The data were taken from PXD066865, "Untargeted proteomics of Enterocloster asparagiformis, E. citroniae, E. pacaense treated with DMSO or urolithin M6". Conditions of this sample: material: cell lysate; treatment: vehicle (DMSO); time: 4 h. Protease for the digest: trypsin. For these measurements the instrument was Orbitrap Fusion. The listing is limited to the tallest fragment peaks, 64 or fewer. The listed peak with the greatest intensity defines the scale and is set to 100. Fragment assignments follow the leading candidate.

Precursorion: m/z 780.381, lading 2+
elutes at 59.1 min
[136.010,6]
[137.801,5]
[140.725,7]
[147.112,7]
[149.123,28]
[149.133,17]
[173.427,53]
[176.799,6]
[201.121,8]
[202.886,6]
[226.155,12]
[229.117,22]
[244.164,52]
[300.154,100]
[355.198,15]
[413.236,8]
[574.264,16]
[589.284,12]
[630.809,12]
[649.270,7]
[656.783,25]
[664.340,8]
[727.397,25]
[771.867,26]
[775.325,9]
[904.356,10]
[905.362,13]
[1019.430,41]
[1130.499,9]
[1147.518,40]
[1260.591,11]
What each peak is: y1 at 147.112, a2 at 201.121, y2-H2O at 226.155, b2 at 229.117, y2 at 244.164, b3 at 300.154, y3-H2O at 355.198, b4 at 413.236, y10++ at 574.264, y5 at 589.284, y11++ at 630.809, prec-NH3++ at 771.867, y9 at 1019.430, y10-NH3 at 1130.499, y10 at 1147.518, y11 at 1260.591
Rank 1: [+27.9949]-SLAIKNNSDTDEPK
Posterior probability: 0.80
Alternative assignments: S[+27.9949]LAIKNNSDTDEPK, 0.10